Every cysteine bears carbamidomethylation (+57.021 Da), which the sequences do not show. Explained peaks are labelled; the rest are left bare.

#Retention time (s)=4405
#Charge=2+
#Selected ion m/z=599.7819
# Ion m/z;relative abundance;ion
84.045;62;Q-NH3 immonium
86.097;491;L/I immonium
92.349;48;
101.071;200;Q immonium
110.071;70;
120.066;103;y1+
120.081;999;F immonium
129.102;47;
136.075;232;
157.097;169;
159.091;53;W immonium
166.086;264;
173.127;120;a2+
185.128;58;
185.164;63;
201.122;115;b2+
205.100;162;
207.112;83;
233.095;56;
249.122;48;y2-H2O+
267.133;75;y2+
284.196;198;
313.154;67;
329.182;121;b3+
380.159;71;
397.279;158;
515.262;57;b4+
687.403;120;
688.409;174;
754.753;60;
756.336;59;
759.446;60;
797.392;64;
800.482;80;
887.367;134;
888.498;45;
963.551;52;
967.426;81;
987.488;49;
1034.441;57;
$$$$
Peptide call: SLQWMAGGTFT
Confidence in the match: 0.80
Observed mass: 1197.549 Da

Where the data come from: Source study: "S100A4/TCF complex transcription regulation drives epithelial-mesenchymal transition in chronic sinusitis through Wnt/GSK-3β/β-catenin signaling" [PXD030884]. The sample is from Homo sapiens. Experimental condition: material: nasal mucosa tissue; clinical group: chronic rhinosinusitis. Proteolysis: trypsin. Fragmentation by HCD; spectra measured on Q Exactive HF.